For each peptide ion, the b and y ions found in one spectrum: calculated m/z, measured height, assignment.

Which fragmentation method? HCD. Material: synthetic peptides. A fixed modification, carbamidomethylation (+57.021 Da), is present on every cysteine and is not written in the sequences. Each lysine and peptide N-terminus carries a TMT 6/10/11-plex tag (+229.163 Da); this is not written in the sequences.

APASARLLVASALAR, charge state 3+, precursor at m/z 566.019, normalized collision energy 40
(175.119 999) y1+;(246.156 90) y2+;(301.207 599) b1+;(359.240 50) y3+;(392.237 380) b6++
(398.260 20) b2+;(430.277 70) y4+;(448.779 60) b7++;(469.297 220) b3+;(505.321 140) b8++
(517.309 220) y5+;(535.346 20) y10++;(554.856 140) b9++;(556.329 340) b4+;(570.864 40) y11++
(588.346 559) y6+;(590.374 180) b10++;(614.380 40) y12++;(627.366 120) b5+;(633.890 480) b11++
(649.899 30) y13++;(669.409 579) b12++;(687.415 450) y7+;(698.425 529) y14++;(725.951 220) b13++
(761.469 140) b14++;(800.499 300) y8+;(896.552 10) b7+;(913.583 220) y9+;(1009.636 20) b8+
(1266.773 10) b11+;(1337.810 20) b12+

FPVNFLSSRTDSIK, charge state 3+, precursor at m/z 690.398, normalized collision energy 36
(376.276 370) y1+;(377.239 460) b1+;(474.291 20) b2+;(474.787 10) y6++;(489.360 110) y2+
(518.303 20) y7++;(561.819 20) y8++;(573.360 70) b3+;(576.392 370) y3+;(618.361 40) y9++
(639.364 70) b9++;(687.403 180) b4+;(691.419 90) y4+;(691.896 30) y10++;(747.401 320) b11++
(748.917 60) y11++;(790.917 40) b12++;(792.466 150) y5+;(798.451 40) y12++;(834.471 150) b5+
(846.978 999) y13++;(947.555 140) b6+;(1034.587 30) b7+;(1035.600 20) y7+;(1121.619 20) b8+
(1122.632 40) y8+;(1496.827 20) y11+

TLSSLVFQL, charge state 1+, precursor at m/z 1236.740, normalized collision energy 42
(331.218 999) b1+;(444.302 440) b2+;(531.334 839) b3+;(618.366 949) b4+;(731.450 320) b5+

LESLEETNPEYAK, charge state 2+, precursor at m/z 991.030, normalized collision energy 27
(343.254 250) b1+;(376.276 500) y1+;(447.313 500) y2+;(472.297 500) b2+;(610.376 500) y3+
(672.413 250) b4+;(801.456 500) b5+;(836.472 999) y5+;(930.498 500) b6+;(950.514 250) y6+
(1031.546 250) b7+;(1051.562 250) y7+;(1145.589 500) b8+;(1180.605 250) y8+

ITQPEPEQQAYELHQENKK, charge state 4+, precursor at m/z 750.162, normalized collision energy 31
(343.254 60) b1+;(376.276 40) y1+;(414.584 60) y6+++;(424.292 40) y3++;(444.302 60) b2+
(452.278 30) y7+++;(488.813 80) y4++;(495.293 20) y8+++;(549.647 80) y9+++;(552.843 160) y5++
(572.361 699) b3+;(616.012 40) y11+++;(621.372 340) y6++;(658.698 70) y12+++;(677.914 220) y7++
(701.713 10) y13+++;(734.064 549) y14+++;(742.435 230) y8++;(798.456 999) b5+;(809.429 70) y16+++
(823.967 500) y9++;(847.577 20) y3+;(859.486 509) y10++;(923.515 280) y11++;(976.619 20) y4+
(987.544 180) y12++;(1011.510 20) b15++;(1024.551 170) b7+;(1052.065 80) y13++;(1100.592 549) y14++
(1104.678 30) y5+;(1152.610 90) b8+;(1165.113 10) y15++;(1213.639 20) y16++;(1241.737 20) y6+
(1280.668 30) b9+;(1351.706 30) b10+

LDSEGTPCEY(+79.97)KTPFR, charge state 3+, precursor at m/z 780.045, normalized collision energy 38
(175.119 929) y1+;(322.187 200) y2+;(343.254 430) b1+;(419.240 559) y3+;(458.281 999) b2+
(520.288 160) y4+;(545.313 200) b3+;(560.791 220) y6++;(674.356 340) b4+;(731.377 420) b5+
(753.854 599) y9++;(832.425 440) b6+;(832.889 140) y11++;(940.926 380) y13++;(998.440 180) y14++
(1082.507 290) b14++

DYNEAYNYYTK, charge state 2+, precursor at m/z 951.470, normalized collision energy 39
(345.197 999) b1+;(376.276 619) y1+;(477.323 559) y2+;(508.260 300) b2+;(622.303 460) b3+
(640.387 370) y3+;(751.346 759) b4+;(803.450 210) y4+;(822.383 589) b5+;(917.493 210) y5+
(985.446 260) b6+;(1080.556 110) y6+;(1099.489 310) b7+;(1151.593 80) y7+;(1262.553 100) b8+
(1280.636 20) y8+;(1394.679 10) y9+;(1425.616 30) b9+;(1557.742 10) y10+

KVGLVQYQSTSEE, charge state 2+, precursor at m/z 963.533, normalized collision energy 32
(148.060 50) y1+;(277.103 60) y2+;(364.135 70) y3+;(465.183 40) y4+;(542.368 999) b6++
(552.215 40) y5+;(587.428 240) b1+;(623.900 480) b7++;(680.273 30) y6+;(686.497 110) b2+
(687.929 719) b8++;(731.445 330) b9++;(743.518 90) b3+;(781.969 130) b10++;(825.485 70) b11++
(843.337 20) y7+;(856.602 220) b4+;(890.006 80) b12++;(955.670 230) b5+;(1083.729 220) b6+
(1246.792 110) b7+;(1374.851 80) b8+;(1461.883 30) b9+

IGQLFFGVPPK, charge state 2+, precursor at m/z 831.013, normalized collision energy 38
(343.254 120) b1+;(376.276 490) y1+;(400.276 90) b2+;(473.328 240) y2+;(528.334 250) b3+
(570.381 999) y3+;(641.418 230) b4+;(669.450 30) y4+;(726.471 30) y5+;(788.487 190) b5+
(873.540 40) y6+;(935.555 110) b6+;(992.577 380) b7+;(1020.608 30) y7+;(1091.645 230) b8+
(1133.692 10) y8+;(1318.772 10) y10+